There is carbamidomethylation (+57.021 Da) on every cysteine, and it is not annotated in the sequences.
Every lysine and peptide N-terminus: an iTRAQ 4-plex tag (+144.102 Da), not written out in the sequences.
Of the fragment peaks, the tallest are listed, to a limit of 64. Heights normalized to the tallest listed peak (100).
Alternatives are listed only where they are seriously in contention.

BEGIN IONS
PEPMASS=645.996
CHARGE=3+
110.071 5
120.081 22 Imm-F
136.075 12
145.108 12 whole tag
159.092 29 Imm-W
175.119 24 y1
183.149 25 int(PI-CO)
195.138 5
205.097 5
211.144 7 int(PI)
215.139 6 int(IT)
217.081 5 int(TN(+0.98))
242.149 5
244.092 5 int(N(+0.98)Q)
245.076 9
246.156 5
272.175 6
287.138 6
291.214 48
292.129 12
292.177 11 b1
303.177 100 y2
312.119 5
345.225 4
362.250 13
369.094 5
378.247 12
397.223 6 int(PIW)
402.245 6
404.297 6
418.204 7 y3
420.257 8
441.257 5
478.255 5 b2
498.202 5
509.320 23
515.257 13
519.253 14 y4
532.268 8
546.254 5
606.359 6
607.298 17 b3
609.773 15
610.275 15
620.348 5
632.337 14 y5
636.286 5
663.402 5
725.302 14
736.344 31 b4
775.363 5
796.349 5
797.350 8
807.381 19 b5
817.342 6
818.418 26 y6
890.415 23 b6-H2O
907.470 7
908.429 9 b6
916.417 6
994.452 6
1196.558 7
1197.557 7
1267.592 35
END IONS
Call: FWEEATPIWITN(+0.98)QR - 0.98
Calculated monoisotopic mass: 1934.9648 Da
Backbone bonds with an ion: 12 of 13
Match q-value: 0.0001
Protein match: Ectonucleotide pyrophosphatase/phosphodiesterase family member 5 (Enpp5, Q9EQG7)
Residues: 116-129
Taxon: Mus musculus
Measured neutral mass: 1934.966 Da
Stretches of unproven order: P7-I8

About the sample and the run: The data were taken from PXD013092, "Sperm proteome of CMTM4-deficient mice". Sample source (organism): Mus musculus. The sample: material: sperm; itraq mix: Cmtm4 knockout and wild type. Proteolysis was carried out with trypsin. The mass spectrometer used for acquisition was Q Exactive.